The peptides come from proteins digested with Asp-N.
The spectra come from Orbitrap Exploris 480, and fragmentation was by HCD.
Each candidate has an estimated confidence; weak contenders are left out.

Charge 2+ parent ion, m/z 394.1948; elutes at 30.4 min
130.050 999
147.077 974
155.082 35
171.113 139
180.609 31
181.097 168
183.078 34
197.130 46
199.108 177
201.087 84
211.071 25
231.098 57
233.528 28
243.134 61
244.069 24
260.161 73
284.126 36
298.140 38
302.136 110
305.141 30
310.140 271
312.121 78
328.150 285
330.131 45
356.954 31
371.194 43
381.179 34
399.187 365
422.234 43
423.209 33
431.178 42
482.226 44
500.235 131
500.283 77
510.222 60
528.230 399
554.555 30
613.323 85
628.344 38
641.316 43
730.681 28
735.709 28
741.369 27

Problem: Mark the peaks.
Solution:
y1-NH3	130.05
y1	147.08
a2	171.11
b2-H2O	181.10
int(EA-H2O)	183.08
b2	199.11
int(EA)	201.09
int(TE)	231.10
y2-NH3	243.13
y2	260.16
int(TEA-H2O)	284.13
int(TEA)	302.14
b3-H2O	310.14
int(EAE-H2O)	312.12
b3	328.15
int(EAE)	330.13
y3-H2O	371.19
b4-H2O	381.18
b4	399.19
int(TEAE)	431.18
a5	500.24
b5-H2O	510.22
b5	528.23
a6	613.32
b6	641.32

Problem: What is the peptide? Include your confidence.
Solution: PTEAELQ (99%)

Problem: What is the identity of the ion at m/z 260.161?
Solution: m/z 260.161 represents y2, namely the last 2 residues (LQ), charge 1+.

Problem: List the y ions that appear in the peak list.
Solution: y1 and y2.